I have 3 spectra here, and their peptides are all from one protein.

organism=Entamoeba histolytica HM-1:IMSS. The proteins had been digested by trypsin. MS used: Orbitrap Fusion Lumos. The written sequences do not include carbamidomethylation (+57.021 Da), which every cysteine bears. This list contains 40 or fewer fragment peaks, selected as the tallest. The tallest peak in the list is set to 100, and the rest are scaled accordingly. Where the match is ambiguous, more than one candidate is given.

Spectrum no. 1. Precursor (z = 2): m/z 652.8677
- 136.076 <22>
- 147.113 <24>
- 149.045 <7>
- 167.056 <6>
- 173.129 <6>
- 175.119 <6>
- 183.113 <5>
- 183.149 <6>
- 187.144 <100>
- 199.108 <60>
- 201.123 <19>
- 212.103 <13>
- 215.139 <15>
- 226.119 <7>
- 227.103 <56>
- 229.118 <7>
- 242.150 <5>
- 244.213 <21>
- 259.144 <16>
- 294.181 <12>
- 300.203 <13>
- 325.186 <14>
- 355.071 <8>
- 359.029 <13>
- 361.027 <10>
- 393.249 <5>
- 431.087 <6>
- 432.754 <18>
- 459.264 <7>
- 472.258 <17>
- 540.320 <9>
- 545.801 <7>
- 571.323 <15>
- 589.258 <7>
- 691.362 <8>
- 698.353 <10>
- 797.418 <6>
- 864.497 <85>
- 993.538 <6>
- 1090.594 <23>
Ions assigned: 147.113 y1, 294.181 y2, 393.249 y3, 540.320 y4, 864.497 y7, 432.754 y7++, 993.538 y8, 1090.594 y9, 545.801 y9++, 215.139 b2, 187.144 a2, 199.108 int(PE-CO), 212.103 int(PN), 227.103 int(PE), 325.186 int(PNL), 472.258 int(PNLF), 571.323 int(PNLFV), 698.353 int(PEPNLF)
Top candidate: TLPEPNLFVFK (prob. 99%)

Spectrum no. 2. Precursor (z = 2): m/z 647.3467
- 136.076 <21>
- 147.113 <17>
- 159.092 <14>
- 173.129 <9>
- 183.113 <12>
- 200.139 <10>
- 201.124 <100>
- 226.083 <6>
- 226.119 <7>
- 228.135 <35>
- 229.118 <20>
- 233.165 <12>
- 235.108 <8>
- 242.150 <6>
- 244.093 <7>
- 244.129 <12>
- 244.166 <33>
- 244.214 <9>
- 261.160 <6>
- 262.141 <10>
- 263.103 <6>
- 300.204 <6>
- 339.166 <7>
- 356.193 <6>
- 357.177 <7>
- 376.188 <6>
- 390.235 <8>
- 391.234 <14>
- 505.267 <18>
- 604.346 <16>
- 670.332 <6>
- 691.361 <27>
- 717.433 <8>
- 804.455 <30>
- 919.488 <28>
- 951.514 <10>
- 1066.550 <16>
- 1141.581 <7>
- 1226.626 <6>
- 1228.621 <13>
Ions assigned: 147.113 y1, 244.166 y2, 391.234 y3, 604.346 y5, 717.433 y6, 804.455 y7, 919.488 y8, 1066.550 y9, 228.135 b3, 200.139 a3, 376.188 int(LFD)
Top candidate: GGLFDSIVNFPK (prob. 99%)
Looks chimeric with: DLQNLQSWFISVDKDK (3+), giving 229.118 b2, 262.141 y2, 357.177 b3, 390.235 y3, 691.361 y6, 951.514 y8

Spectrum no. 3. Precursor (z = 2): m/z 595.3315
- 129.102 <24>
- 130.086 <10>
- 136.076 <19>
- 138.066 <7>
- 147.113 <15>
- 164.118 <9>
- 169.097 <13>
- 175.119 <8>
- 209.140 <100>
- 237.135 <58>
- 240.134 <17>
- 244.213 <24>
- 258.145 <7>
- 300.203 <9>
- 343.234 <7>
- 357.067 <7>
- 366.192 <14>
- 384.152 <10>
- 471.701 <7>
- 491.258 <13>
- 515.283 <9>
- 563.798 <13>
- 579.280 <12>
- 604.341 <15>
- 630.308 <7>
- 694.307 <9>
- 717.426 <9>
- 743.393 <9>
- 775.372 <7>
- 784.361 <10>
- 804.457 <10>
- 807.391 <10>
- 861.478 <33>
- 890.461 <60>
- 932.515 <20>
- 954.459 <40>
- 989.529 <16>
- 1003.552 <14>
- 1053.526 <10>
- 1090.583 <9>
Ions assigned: 175.119 y1, 491.258 y4, 604.341 y5, 717.426 y6, 804.457 y7, 861.478 y8, 932.515 y9, 1003.552 y10, 1090.583 y11, 258.145 b3, 169.097 b2-H2O, 240.134 b3-H2O
Top candidate: VSAAGSLLSQTR (prob. 99%)
Looks chimeric with: HVFLDGDM(+15.99)LK (2+), giving 147.113 y1, 237.135 b2, 579.280 y5, 694.307 y6, 784.361 b7, 807.391 y7, 954.459 y8, 1053.526 y9

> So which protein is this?
RhoGAP domain containing protein (EHI_159300, C4LX23).

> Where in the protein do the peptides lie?
VSAAGSLLSQTR (151-162), TLPEPNLFVFK (228-238), GGLFDSIVNFPK (418-429).

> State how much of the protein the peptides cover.
That is 35 of 606 residues, so 6%.